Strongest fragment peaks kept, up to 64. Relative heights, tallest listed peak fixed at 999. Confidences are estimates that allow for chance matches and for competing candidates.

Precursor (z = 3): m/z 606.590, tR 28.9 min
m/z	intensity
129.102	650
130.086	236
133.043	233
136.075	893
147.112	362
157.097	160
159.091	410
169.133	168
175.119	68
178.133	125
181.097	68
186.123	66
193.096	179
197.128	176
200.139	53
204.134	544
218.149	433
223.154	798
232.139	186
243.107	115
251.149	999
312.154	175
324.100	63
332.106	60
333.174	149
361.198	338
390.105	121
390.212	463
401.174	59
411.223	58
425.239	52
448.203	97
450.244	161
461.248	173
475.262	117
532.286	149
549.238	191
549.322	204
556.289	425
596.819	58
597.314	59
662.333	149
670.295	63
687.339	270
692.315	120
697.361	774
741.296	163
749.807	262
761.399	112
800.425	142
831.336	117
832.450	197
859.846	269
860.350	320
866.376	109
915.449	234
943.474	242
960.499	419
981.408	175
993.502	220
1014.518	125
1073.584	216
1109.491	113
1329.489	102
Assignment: VGYC[Carbamidomethyl]NDKDSSC[Carbamidomethyl]AAWGK (99%)
Molecular formula: C75H112N22O27S2; Theoretical neutral mass: 1816.7509 Da; Neutral mass: 1816.748 Da
Assignments: 136.075 = Imm-Y | 129.102 = a2 | 204.134 = y2 | 390.212 = y3 | 159.091 = Imm-W | 147.112 = y1 | 860.350 = y15++ 13C | 859.846 = y15++ | 749.807 = y13++ | 130.086 = y1-NH3 | 133.043 = Imm-C(cam) | 981.408 = y9 | 461.248 = y4 | 741.296 = y13-NH3++ | 157.097 = b2 | 532.286 = y5 | 390.105 = internal C[Carbamidomethyl]ND | 692.315 = y6 | 831.336 = y14++ | 1109.491 = y10 | 866.376 = y8 | 186.123 = y2-H2O

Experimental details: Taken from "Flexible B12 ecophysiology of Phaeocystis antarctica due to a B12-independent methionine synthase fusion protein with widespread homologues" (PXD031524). The analysed material came from Phaeocystis antarctica. Proteolysis: trypsin. The peptides were measured on Q Exactive.